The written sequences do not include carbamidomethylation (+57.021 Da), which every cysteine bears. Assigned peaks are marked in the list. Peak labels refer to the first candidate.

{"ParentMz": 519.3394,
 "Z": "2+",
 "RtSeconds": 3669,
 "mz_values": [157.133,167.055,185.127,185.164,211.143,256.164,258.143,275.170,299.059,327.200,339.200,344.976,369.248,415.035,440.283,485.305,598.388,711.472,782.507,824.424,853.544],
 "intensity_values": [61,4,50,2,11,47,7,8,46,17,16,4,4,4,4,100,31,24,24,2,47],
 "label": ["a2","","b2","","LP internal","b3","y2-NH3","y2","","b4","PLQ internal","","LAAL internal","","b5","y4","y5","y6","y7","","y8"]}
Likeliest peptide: ALAALLPLQK
Confidence: 0.99
Other possibilities: none found
Elemental formula: C49H88N12O12
Calculated monoisotopic mass: 1036.6645 Da
Precursor mass error: -0.2 ppm
Bond coverage: 6 of 9

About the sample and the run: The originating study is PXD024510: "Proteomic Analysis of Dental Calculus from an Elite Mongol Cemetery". Dental calculus demineralised and proteins extracted by SP3 modified for calculus, trypsin digestion; nanoLC on C18 HSS T3 column, Q Exactive or Q Exactive HF, data-dependent top-12 HCD. The sample: organism: Homo sapiens; material: dental calculus (archaeological); extract: SP3 protein extraction, trypsin digest. Proteins were proteolysed with trypsin.